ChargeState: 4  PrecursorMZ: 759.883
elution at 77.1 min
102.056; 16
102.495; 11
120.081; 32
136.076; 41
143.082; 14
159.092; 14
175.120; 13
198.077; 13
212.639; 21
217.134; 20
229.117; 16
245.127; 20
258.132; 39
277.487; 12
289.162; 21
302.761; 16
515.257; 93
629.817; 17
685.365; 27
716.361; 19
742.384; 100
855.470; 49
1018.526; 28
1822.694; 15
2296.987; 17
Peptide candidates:
1. STPFLATGESEVLDLESELYLGGLPEGGR - 0.90
Calculated monoisotopic mass: 3035.4975 Da; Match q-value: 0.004
Annotated peaks: 742.384 is y8 | 515.257 is y5 | 855.470 is y9 | 136.076 is imm Y | 258.132 is y5++ | 120.081 is imm F | 1018.526 is y10 | 685.365 is y7 | 289.162 is y3 | 245.127 is internal PF | 217.134 is internal PF-CO | 102.056 is imm E | 229.117 is internal EV | 175.120 is y1

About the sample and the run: The study covers Mus musculus and Rattus norvegicus. Enzymatic digestion was performed using trypsin.